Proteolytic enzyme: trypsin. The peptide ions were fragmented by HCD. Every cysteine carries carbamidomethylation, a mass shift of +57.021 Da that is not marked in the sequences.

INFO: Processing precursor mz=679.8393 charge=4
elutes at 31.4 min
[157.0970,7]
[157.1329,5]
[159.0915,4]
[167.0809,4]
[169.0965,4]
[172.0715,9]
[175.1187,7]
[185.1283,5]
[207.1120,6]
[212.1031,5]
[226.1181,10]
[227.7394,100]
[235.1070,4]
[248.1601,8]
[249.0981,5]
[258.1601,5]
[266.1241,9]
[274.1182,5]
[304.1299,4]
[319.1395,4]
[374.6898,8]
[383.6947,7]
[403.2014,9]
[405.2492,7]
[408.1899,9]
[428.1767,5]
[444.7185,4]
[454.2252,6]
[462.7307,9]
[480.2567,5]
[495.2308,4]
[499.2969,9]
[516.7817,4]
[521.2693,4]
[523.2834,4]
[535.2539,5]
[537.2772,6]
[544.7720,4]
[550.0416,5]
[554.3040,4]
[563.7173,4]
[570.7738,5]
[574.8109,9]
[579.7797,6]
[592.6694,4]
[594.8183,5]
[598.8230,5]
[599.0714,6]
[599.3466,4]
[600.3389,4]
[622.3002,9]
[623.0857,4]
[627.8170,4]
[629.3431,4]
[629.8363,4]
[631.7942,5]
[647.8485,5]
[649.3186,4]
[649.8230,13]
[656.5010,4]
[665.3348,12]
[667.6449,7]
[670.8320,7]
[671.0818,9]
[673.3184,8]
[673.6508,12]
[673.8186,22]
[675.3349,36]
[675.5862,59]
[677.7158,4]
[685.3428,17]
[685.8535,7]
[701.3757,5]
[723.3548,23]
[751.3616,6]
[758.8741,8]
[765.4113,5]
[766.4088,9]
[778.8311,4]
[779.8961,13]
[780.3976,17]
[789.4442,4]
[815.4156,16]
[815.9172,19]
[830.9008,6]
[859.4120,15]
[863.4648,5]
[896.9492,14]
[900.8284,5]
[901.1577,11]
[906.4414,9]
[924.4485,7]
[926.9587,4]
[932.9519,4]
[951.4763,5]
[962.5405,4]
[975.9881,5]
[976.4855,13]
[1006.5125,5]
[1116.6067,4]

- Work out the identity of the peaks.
  248.1601 y2; 408.1899 y3; 521.2693 y4; 751.3616 y6; 951.4763 y8; 544.7720 y9^2; 673.8186 y12^2; 723.3548 y13^2; 779.8961 y14^2; 815.4156 y15^2; 896.9492 y16^2; 975.9881 y18^2; 266.1241 b2; 480.2567 b4; 537.2772 b5; 665.3348 b6; 383.6947 b7^2; 924.4485 b9; 462.7307 b9^2; 579.7797 b11^2; 685.8535 b13^2; 926.9587 b18^2; 249.0981 b2-17; 374.6898 b7-18^2; 403.2014 b8-18^2; 906.4414 b9-18; 535.2539 b10-18^2; 570.7738 b11-18^2; 675.3349 p-18^4; 675.5862 p-17^4; 780.3976 y14^2 isotope; 815.9172 y15^2 isotope

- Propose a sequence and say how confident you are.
  HQTLGQTGTYALVGSNHSLTEICTK - 0.99

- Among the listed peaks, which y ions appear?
  y2, y3, y4, y6, y8, y9, y12, y13, y14, y15, y16 and y18.